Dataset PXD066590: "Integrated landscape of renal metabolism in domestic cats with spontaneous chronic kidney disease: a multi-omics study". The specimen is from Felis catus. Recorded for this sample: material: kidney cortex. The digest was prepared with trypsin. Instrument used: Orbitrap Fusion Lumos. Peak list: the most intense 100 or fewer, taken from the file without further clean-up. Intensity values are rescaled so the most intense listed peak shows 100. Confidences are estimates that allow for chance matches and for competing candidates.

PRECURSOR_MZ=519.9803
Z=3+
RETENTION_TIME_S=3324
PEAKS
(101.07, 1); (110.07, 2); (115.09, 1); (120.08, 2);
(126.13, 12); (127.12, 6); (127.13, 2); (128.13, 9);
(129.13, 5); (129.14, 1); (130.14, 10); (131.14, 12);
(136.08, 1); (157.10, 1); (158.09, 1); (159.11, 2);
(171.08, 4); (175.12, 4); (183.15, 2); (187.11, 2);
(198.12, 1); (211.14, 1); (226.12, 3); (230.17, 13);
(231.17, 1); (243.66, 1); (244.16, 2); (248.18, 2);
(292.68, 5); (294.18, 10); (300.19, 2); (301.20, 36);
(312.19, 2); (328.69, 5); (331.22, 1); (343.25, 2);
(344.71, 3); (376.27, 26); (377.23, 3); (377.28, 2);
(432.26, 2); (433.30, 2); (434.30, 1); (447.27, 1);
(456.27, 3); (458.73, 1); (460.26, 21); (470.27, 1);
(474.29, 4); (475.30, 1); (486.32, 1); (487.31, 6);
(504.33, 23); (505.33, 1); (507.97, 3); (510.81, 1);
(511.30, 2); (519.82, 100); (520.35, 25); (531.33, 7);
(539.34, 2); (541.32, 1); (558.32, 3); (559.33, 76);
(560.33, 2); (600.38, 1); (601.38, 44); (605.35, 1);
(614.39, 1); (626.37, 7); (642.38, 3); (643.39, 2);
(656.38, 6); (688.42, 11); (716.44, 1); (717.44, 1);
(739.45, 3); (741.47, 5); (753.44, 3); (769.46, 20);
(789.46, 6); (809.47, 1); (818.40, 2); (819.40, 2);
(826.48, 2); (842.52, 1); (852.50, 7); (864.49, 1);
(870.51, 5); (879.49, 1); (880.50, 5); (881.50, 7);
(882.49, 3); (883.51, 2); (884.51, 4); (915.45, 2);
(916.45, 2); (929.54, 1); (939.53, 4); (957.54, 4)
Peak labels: 376.27 = y1 | 504.33 = y2 | 601.38 = y3 | 301.20 = y3^2 | 688.42 = y4 | 344.71 = y4^2 | 789.46 = y5 | 331.22 = b1 | 460.26 = b2 | 559.33 = b3 | 656.38 = b4 | 769.46 = b5 | 870.51 = b6 | 957.54 = b7 | 486.32 = y2-H2O | 487.31 = y2-NH3 | 244.16 = y2-NH3^2 | 292.68 = y3-NH3^2 | 605.35 = y9-H2O^2 | 541.32 = b3-H2O | 852.50 = b6-H2O | 939.53 = b7-H2O | 432.26 = a2 | 531.33 = a3 | 741.47 = a5 | 842.52 = a6 | 929.54 = a7 | 183.15 = PL-CO internal | 198.12 = PQ-CO internal | 211.14 = PL internal | 226.12 = PQ internal | 294.18 = PLT-H2O internal | 312.19 = PLT internal | 101.07 = Q immonium | 230.17 = cleaved tag | 126.13 = reporter | 127.12 = reporter | 127.13 = reporter | 128.13 = reporter | 129.13 = reporter | 129.14 = reporter | 130.14 = reporter | 131.14 = reporter | 231.17 = cleaved tag isotope | 377.28 = y1 isotope | 505.33 = y2 isotope | 560.33 = b3 isotope
Ranking: {"(tmt)-TEVPLTSPQK(tmt)": 0.99}
Mods: a TMT 6/10/11-plex tag on the N-terminus and a TMT 6/10/11-plex tag on K10; Elemental formula: C64[13C]8H122N14[15N]2O21; Bond coverage: 9 of 9; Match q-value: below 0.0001; Taxon: Felis catus